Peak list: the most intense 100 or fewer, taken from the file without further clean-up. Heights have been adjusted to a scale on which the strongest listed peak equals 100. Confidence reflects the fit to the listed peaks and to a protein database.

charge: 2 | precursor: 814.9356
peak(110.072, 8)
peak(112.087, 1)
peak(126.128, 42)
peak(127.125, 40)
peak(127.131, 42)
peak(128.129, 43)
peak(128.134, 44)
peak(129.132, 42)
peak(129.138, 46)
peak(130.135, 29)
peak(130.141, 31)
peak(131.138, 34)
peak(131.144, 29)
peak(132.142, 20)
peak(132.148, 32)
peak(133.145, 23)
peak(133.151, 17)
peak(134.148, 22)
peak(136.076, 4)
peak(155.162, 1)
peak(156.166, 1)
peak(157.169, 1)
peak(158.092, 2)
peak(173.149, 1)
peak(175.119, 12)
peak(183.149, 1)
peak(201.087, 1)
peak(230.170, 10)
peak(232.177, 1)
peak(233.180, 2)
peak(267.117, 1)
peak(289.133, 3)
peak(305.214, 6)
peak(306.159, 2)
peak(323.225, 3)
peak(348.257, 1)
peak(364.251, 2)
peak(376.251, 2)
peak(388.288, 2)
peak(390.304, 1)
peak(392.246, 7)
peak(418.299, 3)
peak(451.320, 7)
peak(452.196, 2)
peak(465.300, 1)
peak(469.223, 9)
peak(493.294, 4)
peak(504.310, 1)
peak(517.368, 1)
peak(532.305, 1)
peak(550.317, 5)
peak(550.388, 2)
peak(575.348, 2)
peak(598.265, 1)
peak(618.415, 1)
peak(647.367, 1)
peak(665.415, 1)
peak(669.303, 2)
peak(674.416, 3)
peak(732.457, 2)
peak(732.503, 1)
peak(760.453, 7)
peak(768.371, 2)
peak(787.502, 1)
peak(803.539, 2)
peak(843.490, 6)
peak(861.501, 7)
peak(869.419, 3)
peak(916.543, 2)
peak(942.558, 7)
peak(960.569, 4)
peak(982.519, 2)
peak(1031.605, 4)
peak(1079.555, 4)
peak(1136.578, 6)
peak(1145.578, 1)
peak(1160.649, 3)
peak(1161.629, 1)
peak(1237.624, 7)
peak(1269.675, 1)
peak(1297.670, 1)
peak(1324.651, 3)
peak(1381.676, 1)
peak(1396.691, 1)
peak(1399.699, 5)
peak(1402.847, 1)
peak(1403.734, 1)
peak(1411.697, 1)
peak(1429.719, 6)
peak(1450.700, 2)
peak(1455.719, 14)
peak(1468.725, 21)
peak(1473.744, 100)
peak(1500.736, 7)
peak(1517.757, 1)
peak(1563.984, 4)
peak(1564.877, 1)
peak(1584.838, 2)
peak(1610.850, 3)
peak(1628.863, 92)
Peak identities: y1 175.119 | y2 306.159 | y3 469.223 | y4 598.265 | y5 669.303 | y6 768.371 | y7 869.419 | y9 1079.555 | y10 1136.578 | y11 1237.624 | b1 392.246 | b2 493.294 | b3 550.317 | b4 647.367 | b5 760.453 | b6 861.501 | b7 960.569 | b8 1031.605 | b9 1160.649 | y1-NH3 158.092 | y2-NH3 289.133 | y3-NH3 452.196 | b3-H2O 532.305 | b6-H2O 843.490 | b7-H2O 942.558 | a1 364.251 | a2 465.300 | a5 732.457 | p 1628.863 | immonium R-NH3 112.087 | immonium Y 136.076 | cleaved tag 305.214 | reporter 126.128 | reporter 127.125 | reporter 127.131 | reporter 128.129 | reporter 128.134 | reporter 129.132 | reporter 129.138 | reporter 130.135 | reporter 130.141 | reporter 131.138 | reporter 131.144 | reporter 132.142 | reporter 132.148 | reporter 133.145 | reporter 133.151 | reporter 134.148
Best hit: [TMTpro]-STGPITVAEYMR
Reliability: 0.99
Modified residues: a TMTpro tag on the N-terminus | Calculated monoisotopic mass: 1627.8564 Da | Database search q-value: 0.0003 | Species: Python bivittatus | Measured neutral mass: 1627.857 Da | Order not shown by the fragments: none

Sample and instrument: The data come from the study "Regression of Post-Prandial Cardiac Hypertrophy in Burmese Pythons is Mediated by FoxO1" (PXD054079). Sample from Python bivittatus. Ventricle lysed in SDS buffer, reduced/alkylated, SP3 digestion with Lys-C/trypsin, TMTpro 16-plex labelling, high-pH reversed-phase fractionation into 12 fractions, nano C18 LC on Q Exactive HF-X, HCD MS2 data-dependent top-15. The sample: material: heart ventricle tissue; mixed: pooled feeding timepoints (TMT multiplex). Digestion protease: trypsin. Instrument of acquisition: Q Exactive HF-X. Multiply charged fragments may be listed at their singly charged m/z, since the data were charge-deconvoluted.